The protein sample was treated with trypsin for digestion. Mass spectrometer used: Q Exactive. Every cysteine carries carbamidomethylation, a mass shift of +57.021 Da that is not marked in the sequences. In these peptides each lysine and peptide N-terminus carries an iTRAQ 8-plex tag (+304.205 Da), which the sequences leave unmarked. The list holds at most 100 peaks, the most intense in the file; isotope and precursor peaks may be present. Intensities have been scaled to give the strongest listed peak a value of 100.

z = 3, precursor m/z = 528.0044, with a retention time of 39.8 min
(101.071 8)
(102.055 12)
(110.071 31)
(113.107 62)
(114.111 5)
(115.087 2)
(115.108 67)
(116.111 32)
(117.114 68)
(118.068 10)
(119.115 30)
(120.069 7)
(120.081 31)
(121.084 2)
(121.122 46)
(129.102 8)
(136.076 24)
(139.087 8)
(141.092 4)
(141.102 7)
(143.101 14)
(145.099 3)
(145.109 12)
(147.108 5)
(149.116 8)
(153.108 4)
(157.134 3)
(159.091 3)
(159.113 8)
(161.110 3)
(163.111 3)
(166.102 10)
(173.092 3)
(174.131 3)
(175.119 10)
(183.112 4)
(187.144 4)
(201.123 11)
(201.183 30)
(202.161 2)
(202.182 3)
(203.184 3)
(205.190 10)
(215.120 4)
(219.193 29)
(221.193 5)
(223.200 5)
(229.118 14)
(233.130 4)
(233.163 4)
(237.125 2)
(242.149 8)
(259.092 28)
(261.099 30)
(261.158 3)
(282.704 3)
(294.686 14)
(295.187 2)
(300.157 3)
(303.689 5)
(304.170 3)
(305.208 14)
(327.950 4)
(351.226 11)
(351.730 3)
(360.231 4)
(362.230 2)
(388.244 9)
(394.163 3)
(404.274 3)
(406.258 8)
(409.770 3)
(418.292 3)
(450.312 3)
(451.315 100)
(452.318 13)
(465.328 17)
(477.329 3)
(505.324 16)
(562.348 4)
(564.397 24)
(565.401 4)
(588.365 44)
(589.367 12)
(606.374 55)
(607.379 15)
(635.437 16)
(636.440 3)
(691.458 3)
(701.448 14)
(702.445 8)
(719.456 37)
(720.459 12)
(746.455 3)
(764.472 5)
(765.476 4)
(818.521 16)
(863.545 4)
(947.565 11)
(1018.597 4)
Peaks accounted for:
102.055 → imm(E)
113.107 → reporter ion
114.111 → reporter ion
115.108 → reporter ion
116.111 → reporter ion
117.114 → reporter ion
119.115 → reporter ion
121.122 → reporter ion
183.112 → int. VT-H2O
201.123 → int. VT
229.118 → int. VE
282.704 → y_2++
305.208 → cleaved tag
406.258 → b_1
451.315 → y_1
452.318 → y_1 isotope
477.329 → a_2
505.324 → b_2
564.397 → y_2
565.401 → y_2 isotope
588.365 → b_3-H2O
589.367 → b_3-H2O isotope
606.374 → b_3
607.379 → b_3 isotope
635.437 → y_3
636.440 → y_3 isotope
691.458 → a_4
701.448 → b_4-H2O
702.445 → b_4-H2O isotope
719.456 → b_4
720.459 → b_4 isotope
764.472 → y_4
765.476 → y_4 isotope
818.521 → b_5
863.545 → y_5
947.565 → b_6
1018.597 → b_7
Candidate: TVTLVEAIK, probability 99%
Modifications: only the fixed ones
Formula: C58[13C]14H128N16[15N]2O20
Theoretical neutral mass: 1580.9963 Da
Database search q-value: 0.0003
Precursor neutral mass: 1580.991 Da